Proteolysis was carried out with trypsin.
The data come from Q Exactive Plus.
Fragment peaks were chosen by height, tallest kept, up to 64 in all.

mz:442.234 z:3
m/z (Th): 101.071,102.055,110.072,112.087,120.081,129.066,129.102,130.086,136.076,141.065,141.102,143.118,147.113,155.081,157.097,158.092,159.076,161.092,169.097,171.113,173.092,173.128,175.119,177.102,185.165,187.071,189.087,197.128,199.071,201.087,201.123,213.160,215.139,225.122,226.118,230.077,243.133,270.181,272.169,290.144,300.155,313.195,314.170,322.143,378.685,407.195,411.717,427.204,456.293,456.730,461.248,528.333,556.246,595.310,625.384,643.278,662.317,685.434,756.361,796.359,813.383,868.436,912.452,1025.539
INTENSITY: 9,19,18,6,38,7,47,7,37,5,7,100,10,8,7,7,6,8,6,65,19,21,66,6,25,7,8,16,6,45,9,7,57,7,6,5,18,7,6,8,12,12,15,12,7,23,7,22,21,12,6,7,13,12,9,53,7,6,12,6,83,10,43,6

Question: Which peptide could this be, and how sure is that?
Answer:
#1 VAEIVGLSEHDR [high]

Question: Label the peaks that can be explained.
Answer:
102.055,immonium E
110.072,immonium H
112.087,immonium R-NH3
129.102,int(VG-CO)
143.118,a2
157.097,int(VG)
158.092,y1-NH3
171.113,b2
173.092,int(AE-CO)
173.128,int(LS-CO)
175.119,y1
185.165,int(IV-CO)
201.087,int(AE)
201.123,int(LS)
213.160,int(IV)
215.139,int(EI-CO)
225.122,int(EI-H2O)
243.133,int(EI)
270.181,int(IVG)
290.144,y2
300.155,b3
314.170,int(AEI)
322.143,y5²⁺
378.685,y6²⁺
407.195,y7²⁺
427.204,y3
456.730,y8²⁺
556.246,y4
643.278,y5
756.361,y6
796.359,y7-NH3
813.383,y7
912.452,y8
1025.539,y9

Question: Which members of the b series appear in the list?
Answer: b2 and b3.

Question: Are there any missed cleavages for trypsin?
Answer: Count: 0.

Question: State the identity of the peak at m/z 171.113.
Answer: It is b2 at m/z 171.113: the first 2 residues (VA), charge 1+.

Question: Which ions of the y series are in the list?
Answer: y1, y2, y3, y4, y5, y6, y7, y8 and y9.